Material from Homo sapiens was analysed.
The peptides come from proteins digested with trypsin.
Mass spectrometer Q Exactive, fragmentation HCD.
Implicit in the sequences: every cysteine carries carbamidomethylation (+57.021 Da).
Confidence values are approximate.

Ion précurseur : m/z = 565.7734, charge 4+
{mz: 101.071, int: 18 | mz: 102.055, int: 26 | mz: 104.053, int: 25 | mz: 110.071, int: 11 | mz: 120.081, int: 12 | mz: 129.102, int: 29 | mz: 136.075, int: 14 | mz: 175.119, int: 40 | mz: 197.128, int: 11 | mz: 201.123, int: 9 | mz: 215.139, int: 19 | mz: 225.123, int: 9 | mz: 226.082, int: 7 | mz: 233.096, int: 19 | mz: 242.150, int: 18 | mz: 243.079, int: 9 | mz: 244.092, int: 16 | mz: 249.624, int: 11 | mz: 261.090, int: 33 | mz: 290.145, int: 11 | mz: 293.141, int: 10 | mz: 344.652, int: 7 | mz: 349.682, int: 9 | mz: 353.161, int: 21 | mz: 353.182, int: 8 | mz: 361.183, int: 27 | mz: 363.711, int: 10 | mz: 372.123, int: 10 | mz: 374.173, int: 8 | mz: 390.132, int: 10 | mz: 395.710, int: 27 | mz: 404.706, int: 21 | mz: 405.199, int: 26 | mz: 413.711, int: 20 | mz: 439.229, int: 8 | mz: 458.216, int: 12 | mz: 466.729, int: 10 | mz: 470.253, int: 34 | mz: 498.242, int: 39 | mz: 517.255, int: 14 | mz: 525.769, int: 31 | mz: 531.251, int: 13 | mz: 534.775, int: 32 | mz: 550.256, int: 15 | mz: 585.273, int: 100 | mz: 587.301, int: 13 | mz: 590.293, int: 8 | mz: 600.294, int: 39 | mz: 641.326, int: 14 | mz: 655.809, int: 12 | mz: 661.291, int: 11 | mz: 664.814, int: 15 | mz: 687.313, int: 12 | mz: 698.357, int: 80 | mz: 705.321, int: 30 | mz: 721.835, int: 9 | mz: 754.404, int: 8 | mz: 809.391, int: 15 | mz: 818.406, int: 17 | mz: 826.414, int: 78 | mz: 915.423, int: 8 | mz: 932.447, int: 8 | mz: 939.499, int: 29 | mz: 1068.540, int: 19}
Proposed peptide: KKM[Oxidation]EGDLNEMEIQLSHAN[Deamidated]R [0.99]
Modifications: oxidation on M3 and deamidation on N18; Formula: C92H154N28O34S2; Intensity explained: 88%; Cleavages seen: 15 of 18; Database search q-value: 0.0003
Peak assignments:
  175.119 y(1)
  290.145 y(2)
  361.183 y(3)
  498.242 y(4)
  249.624 y(4)++
  585.273 y(5)
  293.141 y(5)++
  698.357 y(6)
  349.682 y(6)++
  826.414 y(7)
  413.711 y(7)++
  939.499 y(8)
  470.253 y(8)++
  1068.540 y(9)
  534.775 y(9)++
  600.294 y(10)++
  664.814 y(11)++
  721.835 y(12)++
  129.102 b(2)++
  590.293 b(5)
  705.321 b(6)
  353.161 b(6)++
  818.406 b(7)
  932.447 b(8)
  466.729 b(8)++
  531.251 b(9)++
  661.291 b(11)++
  809.391 y(7)-NH3
  404.706 y(7)-H2O++
  405.199 y(7)-NH3++
  525.769 y(9)-H2O++
  655.809 y(11)-H2O++
  641.326 b(6)-CH4SO
  687.313 b(6)-H2O
  344.652 b(6)-NH3++
  754.404 b(7)-CH4SO
  915.423 b(8)-NH3
  458.216 b(8)-NH3++
  201.123 LS internal
  226.082 NE-H2O internal
  233.096 EM-CO internal
  242.150 IQ internal
  243.079 EM-H2O internal
  244.092 NE internal
  261.090 EM internal
  372.123 EME-H2O internal
  374.173 MEI internal
  390.132 EME internal
  101.071 imm. Q
  102.055 imm. E
  104.053 imm. M
  110.071 imm. H